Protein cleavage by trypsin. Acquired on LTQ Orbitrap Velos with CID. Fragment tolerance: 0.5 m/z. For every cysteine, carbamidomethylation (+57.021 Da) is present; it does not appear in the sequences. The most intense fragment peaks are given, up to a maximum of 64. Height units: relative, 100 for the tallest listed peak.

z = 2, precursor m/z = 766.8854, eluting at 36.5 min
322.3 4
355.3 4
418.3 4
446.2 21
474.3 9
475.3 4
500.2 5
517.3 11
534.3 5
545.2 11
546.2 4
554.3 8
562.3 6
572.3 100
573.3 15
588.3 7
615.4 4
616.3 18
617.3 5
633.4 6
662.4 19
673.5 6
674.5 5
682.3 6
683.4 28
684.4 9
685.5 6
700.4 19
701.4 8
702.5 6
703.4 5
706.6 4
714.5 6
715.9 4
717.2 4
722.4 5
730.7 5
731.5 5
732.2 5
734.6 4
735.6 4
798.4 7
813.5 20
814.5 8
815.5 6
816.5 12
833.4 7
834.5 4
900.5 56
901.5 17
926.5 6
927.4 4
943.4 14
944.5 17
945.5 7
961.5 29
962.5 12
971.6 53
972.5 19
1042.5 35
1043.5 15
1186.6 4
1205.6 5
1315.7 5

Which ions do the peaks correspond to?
{"572.3": "y6", "900.5": "y9", "971.6": "y10", "1042.5": "y11", "961.5": "b10", "683.4": "y7-NH3", "813.5": "y8", "700.4": "y7", "972.5": "y10 isotope", "616.3": "b7-NH3", "901.5": "y9 isotope", "944.5": "b10-NH3", "1043.5": "y11 isotope", "573.3": "y6 isotope", "943.4": "b10-H2O", "962.5": "b10 isotope", "816.5": "b9-NH3", "545.2": "b6-NH3", "684.4": "y7-NH3 isotope", "474.3": "b5-NH3", "814.5": "y8 isotope", "701.4": "y7 isotope", "554.3": "y6-H2O", "833.4": "b9", "945.5": "b10-NH3 isotope", "682.3": "y7-H2O", "562.3": "b6", "633.4": "b7", "1315.7": "b14", "1205.6": "y12", "617.3": "b7-NH3 isotope", "534.3": "a6", "615.4": "b7-H2O", "1186.6": "b13", "475.3": "y5", "546.2": "b6-NH3 isotope", "418.3": "y4", "834.5": "b9 isotope"}

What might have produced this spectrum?
VGGNYAASLQPGAEAK
Est. probability: 99%
Other possibilities: none

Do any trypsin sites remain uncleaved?
Zero.

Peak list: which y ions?
y4, y5, y6, y7, y8, y9, y10, y11 and y12.

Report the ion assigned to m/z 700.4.
The ion observed at m/z 700.4 is y7. It represents the last 7 residues (QPGAEAK), charge 1+.

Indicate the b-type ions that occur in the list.
b6, b7, b9, b10, b13 and b14.